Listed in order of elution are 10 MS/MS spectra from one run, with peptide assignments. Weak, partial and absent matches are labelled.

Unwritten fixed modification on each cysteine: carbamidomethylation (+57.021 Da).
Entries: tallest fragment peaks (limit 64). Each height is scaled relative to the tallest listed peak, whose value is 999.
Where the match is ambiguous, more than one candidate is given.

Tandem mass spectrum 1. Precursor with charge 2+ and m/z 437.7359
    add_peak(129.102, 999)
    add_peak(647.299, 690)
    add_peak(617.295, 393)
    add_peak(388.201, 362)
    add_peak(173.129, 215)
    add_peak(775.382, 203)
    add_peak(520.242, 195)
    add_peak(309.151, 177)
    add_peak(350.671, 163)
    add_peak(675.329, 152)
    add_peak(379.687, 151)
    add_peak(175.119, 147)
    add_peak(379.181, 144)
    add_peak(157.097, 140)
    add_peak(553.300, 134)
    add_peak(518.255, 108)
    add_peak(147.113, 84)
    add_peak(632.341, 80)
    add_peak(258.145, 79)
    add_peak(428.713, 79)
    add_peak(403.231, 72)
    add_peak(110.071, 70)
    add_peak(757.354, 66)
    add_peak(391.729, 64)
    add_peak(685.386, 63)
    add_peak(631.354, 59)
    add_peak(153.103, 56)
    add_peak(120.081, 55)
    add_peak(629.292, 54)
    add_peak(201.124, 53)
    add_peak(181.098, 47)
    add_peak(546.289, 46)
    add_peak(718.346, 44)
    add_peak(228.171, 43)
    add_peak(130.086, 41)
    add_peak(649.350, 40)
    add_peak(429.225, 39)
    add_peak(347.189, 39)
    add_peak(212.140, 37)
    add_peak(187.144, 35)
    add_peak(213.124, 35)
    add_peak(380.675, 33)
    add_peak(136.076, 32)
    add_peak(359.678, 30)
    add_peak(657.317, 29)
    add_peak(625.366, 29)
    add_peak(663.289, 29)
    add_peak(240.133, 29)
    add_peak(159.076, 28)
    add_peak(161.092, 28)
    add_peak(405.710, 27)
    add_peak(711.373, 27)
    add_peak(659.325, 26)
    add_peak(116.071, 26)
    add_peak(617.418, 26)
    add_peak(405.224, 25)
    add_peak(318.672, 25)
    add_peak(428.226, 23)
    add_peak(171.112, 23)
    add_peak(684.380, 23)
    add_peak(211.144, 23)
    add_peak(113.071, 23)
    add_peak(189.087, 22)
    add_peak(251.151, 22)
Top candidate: VKEDLDR [90%]
Calculated monoisotopic mass: 873.4556 Da
Error: +1.9 ppm
Explained intensity: 27%
Backbone bonds with an ion: 5 of 6
Precursor neutral mass: 873.457 Da
Order taken from the database: L5-D6
Fragment ions: [(175.119, "y1 +R"), (403.231, "y3 +LD"), (518.255, "y4 +D"), (647.299, "y5 +E"), (388.201, "y6^2 +K"), (228.171, "b2 +VK"), (629.292, "y5-H2O"), (379.687, "y6-NH3^2"), (211.144, "b2-NH3"), (429.225, "parent-NH3^2")]

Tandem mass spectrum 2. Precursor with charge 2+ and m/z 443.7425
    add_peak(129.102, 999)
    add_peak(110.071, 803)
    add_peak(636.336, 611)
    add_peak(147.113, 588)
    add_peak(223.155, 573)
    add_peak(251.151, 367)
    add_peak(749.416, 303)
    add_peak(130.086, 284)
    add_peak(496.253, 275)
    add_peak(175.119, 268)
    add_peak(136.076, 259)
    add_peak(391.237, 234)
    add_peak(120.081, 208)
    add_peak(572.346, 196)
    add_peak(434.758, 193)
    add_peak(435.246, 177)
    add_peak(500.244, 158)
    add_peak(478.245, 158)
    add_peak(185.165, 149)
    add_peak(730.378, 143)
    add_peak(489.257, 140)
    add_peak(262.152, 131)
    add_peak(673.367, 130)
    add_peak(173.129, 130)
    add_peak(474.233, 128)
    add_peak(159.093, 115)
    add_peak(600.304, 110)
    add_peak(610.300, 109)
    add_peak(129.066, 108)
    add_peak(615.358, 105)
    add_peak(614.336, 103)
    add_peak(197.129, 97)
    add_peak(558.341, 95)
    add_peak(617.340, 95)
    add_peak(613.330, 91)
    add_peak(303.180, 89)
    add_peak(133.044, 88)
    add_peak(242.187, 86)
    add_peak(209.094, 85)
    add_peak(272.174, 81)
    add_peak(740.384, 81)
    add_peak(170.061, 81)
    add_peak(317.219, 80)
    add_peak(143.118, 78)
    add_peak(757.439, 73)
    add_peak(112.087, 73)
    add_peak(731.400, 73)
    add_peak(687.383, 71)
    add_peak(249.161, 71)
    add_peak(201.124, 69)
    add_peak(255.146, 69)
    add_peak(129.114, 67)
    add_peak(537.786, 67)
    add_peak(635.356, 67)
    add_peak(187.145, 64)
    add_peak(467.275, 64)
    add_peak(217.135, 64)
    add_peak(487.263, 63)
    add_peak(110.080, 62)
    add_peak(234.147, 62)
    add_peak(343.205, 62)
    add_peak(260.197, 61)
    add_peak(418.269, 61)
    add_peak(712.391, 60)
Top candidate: no confident match
Precursor neutral mass: 885.470 Da

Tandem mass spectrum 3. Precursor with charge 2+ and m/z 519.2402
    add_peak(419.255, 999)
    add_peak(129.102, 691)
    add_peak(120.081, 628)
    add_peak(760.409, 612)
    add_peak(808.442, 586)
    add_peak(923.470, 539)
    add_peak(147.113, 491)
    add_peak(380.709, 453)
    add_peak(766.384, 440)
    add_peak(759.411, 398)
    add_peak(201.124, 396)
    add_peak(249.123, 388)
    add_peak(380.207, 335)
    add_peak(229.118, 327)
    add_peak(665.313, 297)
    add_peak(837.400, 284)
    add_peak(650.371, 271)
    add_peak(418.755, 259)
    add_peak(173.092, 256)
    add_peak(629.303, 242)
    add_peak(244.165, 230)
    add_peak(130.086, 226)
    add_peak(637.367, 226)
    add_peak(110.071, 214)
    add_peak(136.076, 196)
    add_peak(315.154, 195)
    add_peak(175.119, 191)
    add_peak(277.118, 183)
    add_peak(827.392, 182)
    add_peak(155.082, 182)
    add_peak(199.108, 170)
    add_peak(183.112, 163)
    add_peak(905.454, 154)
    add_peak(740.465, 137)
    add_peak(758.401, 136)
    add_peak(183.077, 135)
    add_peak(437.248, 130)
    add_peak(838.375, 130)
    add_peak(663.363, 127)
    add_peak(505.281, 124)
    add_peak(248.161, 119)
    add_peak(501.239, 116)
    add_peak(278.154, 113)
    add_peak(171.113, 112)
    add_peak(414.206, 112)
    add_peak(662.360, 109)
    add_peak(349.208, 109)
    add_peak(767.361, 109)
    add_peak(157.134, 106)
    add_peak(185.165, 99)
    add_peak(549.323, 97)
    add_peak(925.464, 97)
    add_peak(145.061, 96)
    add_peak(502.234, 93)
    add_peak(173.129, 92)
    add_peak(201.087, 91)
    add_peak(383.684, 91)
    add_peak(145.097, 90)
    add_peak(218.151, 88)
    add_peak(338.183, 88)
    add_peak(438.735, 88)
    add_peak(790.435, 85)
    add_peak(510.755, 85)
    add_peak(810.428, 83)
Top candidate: EAATCNLMK [90%]
Calculated monoisotopic mass: 1036.4682 Da
Error: -2.2 ppm
Explained intensity: 19%
Backbone bonds with an ion: 6 of 8
Precursor neutral mass: 1036.466 Da
Order taken from the database: E1-A2, N6-L7
Fragment ions: [(147.113, "y1 +K"), (278.154, "y2 +M"), (505.281, "y4 +NL"), (665.313, "y5 +C"), (383.684, "y6^2 +T"), (837.400, "y7 +A"), (201.087, "b2 +EA"), (129.102, "y1-H2O"), (130.086, "y1-NH3"), (183.077, "b2-H2O"), (173.092, "a2")]
Another precursor seems to contribute: LDGTTSLTTK, charge 2, m/z 518.78; its peaks: b2 229.118, y2 248.161, y3 349.208, y5 549.323, y6 650.371, y8 808.442, y9 923.470

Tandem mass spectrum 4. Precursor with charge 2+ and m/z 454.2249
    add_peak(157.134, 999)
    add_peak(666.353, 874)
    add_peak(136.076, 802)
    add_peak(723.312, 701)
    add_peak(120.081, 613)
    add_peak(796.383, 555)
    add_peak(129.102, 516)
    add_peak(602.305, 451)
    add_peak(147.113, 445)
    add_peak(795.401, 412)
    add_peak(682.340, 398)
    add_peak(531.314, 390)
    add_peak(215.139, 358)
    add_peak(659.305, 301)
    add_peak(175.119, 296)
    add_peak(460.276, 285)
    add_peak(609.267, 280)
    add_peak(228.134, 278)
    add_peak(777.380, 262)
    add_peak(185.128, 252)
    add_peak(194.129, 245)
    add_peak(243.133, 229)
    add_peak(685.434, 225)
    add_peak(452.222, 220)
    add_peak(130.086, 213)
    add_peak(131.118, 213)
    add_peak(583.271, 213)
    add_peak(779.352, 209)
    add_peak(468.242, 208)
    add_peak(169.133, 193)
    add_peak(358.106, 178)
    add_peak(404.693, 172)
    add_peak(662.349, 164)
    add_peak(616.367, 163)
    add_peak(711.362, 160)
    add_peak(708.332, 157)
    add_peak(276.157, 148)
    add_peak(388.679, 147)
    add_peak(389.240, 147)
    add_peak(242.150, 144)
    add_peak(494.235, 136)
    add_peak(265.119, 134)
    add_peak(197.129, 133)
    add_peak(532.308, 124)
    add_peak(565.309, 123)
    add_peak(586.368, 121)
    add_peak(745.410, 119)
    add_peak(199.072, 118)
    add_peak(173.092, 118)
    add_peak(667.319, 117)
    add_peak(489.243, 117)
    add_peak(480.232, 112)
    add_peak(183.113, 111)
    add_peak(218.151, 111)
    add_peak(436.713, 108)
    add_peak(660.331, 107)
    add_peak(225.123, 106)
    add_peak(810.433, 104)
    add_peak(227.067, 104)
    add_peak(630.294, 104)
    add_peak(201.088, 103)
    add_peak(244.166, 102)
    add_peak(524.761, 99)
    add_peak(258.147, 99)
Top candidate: ALNEM(+15.99)WK [45%]; else ELEM(+15.99)LEK [10%]
Different peptides fit this precursor.
Precursor neutral mass: 906.435 Da
Fragment ions (best match): [(147.113, "y1 +K"), (480.232, "y3 +M(+15.99)W"), (609.267, "y4 +E"), (723.312, "y5 +N"), (185.128, "b2 +AL"), (129.102, "y1-H2O"), (130.086, "y1-NH3"), (157.134, "a2")]
Another precursor seems to contribute: EDMAALEK, charge 2, m/z 453.72; its peaks: y2 276.157, y3 389.240, y4 460.276, y5 531.314, y6 662.349, y7 777.380

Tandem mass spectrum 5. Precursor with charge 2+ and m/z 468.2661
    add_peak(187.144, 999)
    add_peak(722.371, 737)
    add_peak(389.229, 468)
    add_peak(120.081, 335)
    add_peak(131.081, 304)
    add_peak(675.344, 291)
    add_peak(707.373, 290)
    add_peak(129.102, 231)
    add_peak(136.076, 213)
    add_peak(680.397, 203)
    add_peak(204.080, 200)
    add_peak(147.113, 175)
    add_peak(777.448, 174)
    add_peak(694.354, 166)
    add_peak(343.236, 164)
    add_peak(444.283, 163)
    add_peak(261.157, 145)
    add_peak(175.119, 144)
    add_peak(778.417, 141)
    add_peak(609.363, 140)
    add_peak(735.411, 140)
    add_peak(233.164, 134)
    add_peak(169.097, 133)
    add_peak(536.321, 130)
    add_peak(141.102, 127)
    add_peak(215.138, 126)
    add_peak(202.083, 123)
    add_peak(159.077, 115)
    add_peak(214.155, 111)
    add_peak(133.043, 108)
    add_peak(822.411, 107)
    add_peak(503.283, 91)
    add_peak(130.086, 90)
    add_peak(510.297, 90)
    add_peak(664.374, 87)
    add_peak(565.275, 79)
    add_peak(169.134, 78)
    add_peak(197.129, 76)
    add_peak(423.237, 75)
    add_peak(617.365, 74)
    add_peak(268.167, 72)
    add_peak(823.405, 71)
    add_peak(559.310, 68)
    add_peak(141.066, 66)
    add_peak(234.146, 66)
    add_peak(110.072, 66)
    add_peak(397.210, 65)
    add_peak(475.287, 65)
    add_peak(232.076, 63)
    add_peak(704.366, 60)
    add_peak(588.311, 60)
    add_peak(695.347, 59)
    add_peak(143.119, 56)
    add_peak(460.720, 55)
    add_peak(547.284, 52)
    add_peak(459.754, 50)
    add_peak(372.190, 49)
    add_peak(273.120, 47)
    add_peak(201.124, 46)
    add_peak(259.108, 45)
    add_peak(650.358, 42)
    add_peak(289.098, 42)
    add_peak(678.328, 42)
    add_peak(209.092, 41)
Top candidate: SAPAVLYSK [98%]
Calculated monoisotopic mass: 934.5124 Da
Error: +5.6 ppm
Explained intensity: 28%
Backbone bonds with an ion: 7 of 8
Precursor neutral mass: 934.518 Da
Order taken from the database: S1-A2
Fragment ions: [(147.113, "y1 +K"), (234.146, "y2 +S"), (397.210, "y3 +Y"), (510.297, "y4 +L"), (609.363, "y5 +V"), (680.397, "y6 +A"), (777.448, "y7 +P"), (389.229, "y7^2"), (159.077, "b2 +SA"), (129.102, "y1-H2O"), (130.086, "y1-NH3"), (141.066, "b2-H2O"), (131.081, "a2"), (459.754, "parent-NH3^2"), (268.167, "int. PAV"), (136.076, "imm Y")]

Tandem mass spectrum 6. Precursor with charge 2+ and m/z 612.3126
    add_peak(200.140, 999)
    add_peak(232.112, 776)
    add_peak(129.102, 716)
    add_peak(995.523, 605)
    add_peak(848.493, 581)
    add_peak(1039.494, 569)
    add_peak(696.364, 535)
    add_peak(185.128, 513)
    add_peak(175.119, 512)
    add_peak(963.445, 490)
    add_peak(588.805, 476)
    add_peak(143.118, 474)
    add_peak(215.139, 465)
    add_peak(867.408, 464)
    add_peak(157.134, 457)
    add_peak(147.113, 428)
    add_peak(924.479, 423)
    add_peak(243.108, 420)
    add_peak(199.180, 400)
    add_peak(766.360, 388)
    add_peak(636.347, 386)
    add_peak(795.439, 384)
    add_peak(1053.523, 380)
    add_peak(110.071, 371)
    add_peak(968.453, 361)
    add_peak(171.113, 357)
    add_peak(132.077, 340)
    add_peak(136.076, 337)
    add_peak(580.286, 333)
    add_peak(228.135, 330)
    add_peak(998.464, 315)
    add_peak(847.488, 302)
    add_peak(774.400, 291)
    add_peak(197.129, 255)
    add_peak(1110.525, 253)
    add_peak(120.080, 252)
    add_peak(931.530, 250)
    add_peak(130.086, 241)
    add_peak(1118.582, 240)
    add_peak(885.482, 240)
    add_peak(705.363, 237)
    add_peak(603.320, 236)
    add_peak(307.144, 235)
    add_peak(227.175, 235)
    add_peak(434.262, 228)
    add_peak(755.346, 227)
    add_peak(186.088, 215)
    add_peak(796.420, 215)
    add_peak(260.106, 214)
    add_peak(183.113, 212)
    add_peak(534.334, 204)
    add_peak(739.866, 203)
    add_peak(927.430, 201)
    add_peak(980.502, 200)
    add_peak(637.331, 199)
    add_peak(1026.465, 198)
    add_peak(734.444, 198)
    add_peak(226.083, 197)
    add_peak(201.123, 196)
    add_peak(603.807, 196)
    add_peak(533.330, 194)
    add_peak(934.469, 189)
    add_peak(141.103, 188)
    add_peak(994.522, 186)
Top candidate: LAATTWNYQR [99%]
Calculated monoisotopic mass: 1222.6095 Da
Error: +1.0 ppm
Explained intensity: 19%
Backbone bonds with an ion: 7 of 9
Precursor neutral mass: 1222.611 Da
Order taken from the database: N7-Q9
Fragment ions: [(175.119, "y1 +R"), (580.286, "y4 +NYQ"), (766.360, "y5 +W"), (867.408, "y6 +T"), (968.453, "y7 +T"), (1039.494, "y8 +A"), (1110.525, "y9 +A"), (185.128, "b2 +LA"), (157.134, "a2"), (136.076, "imm Y")]
Another precursor seems to contribute: NLM(+15.99)NTVVSTVK, charge 2, m/z 611.33; its peaks: y1 147.113, b2 228.135, y4 434.262, y5 533.330, y8 847.488, y9 994.522

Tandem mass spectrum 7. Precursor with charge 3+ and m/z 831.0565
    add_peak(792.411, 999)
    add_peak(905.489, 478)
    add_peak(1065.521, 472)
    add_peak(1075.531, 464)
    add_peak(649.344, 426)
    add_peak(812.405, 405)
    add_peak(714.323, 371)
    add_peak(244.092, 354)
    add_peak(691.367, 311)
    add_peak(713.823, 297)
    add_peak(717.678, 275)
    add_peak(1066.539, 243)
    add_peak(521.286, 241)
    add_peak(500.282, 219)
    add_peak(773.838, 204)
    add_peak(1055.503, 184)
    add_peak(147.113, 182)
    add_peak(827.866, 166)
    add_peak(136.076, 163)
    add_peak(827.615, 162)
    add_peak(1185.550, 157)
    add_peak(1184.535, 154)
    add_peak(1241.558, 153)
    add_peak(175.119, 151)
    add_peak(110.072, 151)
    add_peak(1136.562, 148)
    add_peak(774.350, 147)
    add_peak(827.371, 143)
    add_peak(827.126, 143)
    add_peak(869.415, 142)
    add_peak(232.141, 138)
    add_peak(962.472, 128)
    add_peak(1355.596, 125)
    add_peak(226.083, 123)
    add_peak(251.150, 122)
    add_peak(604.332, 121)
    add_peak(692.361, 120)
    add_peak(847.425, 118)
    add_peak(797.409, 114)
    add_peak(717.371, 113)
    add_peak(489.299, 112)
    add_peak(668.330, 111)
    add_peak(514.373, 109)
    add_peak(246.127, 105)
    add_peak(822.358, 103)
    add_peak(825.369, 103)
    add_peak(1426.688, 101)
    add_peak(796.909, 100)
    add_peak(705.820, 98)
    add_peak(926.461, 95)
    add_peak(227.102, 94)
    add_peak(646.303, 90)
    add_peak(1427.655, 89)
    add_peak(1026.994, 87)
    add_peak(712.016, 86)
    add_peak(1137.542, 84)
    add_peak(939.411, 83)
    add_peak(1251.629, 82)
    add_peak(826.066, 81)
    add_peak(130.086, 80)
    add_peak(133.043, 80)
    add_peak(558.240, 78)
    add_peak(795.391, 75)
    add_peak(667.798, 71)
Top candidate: unidentified
Precursor neutral mass: 2490.148 Da

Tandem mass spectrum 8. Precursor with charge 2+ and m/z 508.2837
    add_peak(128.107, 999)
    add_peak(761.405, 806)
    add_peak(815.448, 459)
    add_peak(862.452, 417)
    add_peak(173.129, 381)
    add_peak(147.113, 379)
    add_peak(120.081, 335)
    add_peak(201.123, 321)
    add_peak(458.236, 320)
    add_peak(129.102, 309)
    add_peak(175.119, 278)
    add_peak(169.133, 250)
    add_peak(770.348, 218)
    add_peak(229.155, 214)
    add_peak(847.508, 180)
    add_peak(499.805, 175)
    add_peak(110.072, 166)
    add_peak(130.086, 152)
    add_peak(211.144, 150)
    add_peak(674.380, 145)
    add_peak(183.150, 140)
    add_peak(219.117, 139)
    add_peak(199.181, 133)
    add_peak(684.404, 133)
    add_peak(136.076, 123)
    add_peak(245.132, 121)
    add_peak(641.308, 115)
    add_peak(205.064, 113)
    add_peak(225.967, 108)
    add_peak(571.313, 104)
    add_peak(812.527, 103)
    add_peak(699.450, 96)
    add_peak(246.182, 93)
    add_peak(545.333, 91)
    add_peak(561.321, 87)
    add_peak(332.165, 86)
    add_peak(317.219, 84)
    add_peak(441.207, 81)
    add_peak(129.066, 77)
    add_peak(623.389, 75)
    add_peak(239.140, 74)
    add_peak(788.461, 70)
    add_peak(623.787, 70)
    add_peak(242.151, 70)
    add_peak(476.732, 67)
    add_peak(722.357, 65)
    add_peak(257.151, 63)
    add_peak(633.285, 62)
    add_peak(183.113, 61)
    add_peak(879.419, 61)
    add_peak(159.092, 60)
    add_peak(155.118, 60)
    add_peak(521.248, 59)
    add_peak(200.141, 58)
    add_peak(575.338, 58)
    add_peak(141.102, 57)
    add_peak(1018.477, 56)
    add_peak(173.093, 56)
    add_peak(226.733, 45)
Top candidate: TVMLIPADR [90%]
Calculated monoisotopic mass: 1014.5532 Da
Error: -0.3 ppm
Explained intensity: 22%
Backbone bonds with an ion: 5 of 8
Precursor neutral mass: 1014.553 Da
Order taken from the database: T1-V2, P6-D8
Fragment ions: [(175.119, "y1 +R"), (458.236, "y4 +PAD"), (571.313, "y5 +I"), (684.404, "y6 +L"), (815.448, "y7 +M"), (201.123, "b2 +TV"), (332.165, "b3 +M"), (441.207, "y4-NH3"), (183.113, "b2-H2O"), (173.129, "a2")]

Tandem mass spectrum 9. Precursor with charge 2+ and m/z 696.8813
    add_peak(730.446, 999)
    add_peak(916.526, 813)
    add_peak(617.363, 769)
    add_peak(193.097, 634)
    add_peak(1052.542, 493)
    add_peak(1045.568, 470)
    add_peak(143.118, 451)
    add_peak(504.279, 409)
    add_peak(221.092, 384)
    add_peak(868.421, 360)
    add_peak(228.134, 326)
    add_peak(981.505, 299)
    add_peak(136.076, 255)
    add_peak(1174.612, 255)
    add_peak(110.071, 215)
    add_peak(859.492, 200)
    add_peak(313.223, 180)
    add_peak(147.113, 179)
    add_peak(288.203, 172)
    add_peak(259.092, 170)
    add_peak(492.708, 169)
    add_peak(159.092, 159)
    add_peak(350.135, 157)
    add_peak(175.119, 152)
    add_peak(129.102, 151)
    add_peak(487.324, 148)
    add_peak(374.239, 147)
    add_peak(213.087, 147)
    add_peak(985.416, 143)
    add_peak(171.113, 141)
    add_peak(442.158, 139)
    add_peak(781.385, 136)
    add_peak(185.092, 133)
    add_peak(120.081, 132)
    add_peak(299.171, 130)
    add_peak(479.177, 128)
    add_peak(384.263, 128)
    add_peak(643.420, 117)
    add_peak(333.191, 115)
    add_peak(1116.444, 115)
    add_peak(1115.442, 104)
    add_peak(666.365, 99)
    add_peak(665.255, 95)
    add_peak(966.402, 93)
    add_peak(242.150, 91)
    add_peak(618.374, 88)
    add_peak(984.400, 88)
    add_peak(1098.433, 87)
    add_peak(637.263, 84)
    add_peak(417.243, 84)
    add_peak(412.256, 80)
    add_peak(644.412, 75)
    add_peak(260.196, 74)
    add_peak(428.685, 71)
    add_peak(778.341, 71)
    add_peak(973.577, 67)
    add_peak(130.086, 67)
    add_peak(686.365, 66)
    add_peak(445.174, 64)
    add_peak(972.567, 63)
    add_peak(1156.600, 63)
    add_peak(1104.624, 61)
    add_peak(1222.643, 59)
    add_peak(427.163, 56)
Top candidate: unassigned
Precursor neutral mass: 1391.748 Da

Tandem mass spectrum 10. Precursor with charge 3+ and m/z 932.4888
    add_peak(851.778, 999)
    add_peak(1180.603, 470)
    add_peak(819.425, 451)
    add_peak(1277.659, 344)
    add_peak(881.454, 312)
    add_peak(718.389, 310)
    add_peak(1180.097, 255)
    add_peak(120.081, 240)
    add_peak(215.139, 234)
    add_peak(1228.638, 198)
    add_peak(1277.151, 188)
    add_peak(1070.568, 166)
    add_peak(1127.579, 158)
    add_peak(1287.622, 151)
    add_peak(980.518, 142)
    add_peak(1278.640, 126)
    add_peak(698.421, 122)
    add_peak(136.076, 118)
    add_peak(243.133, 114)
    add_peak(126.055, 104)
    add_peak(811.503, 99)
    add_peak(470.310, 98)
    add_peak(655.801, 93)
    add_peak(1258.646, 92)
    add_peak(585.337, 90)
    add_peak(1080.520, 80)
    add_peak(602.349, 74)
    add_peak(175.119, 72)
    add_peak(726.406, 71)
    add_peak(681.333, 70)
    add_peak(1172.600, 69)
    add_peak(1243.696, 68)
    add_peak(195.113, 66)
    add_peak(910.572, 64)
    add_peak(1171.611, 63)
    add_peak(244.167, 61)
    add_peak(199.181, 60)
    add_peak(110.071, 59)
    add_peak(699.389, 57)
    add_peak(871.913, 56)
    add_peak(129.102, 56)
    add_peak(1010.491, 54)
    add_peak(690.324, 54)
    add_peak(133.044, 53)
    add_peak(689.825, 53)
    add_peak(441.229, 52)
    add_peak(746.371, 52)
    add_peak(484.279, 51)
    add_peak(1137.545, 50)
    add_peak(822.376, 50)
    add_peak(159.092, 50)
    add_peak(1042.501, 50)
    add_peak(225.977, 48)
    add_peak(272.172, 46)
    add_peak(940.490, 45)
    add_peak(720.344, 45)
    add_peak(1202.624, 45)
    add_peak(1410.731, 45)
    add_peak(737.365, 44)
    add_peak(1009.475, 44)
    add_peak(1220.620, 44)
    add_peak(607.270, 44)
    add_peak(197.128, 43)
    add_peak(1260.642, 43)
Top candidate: EIPPPSTITDRDDDWFVLLDVVPR [90%]
Calculated monoisotopic mass: 2794.4178 Da
Error: +9.6 ppm
Explained intensity: 40%
Backbone bonds with an ion: 10 of 23
Species: Scophthalmus maximus
Precursor neutral mass: 2794.445 Da
Order taken from the database: E1-I2, P5-F16
Fragment ions: [(175.119, "y1 +R"), (272.172, "y2 +P"), (470.310, "y4 +VV"), (585.337, "y5 +D"), (698.421, "y6 +L"), (811.503, "y7 +L"), (910.572, "y8 +V"), (1180.097, "y20^2"), (1228.638, "y21^2 +P"), (819.425, "y21^3"), (1277.151, "y22^2 +P"), (243.133, "b2 +EI"), (215.139, "a2"), (120.081, "imm F"), (159.092, "imm W"), (1180.603, "y20^2 M+1"), (1277.659, "y22^2 M+1")]
Another precursor seems to contribute: YFAGNLASGGAAGATSLCFVYPLDFAR, charge 3, m/z 932.78; its peaks: y6 718.389, b7 737.365, y7 881.454, y8 980.518, b11 1009.475, y10 1287.622

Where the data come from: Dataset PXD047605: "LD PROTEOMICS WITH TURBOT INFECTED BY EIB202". Species: Scophthalmus maximus. Conditions of this sample: material: liver lipid droplets; time: 48 hours post-injection; treatment: PBS injection (control). The enzyme used for digestion was trypsin. MS/MS on Q Exactive HF, fragmentation by HCD.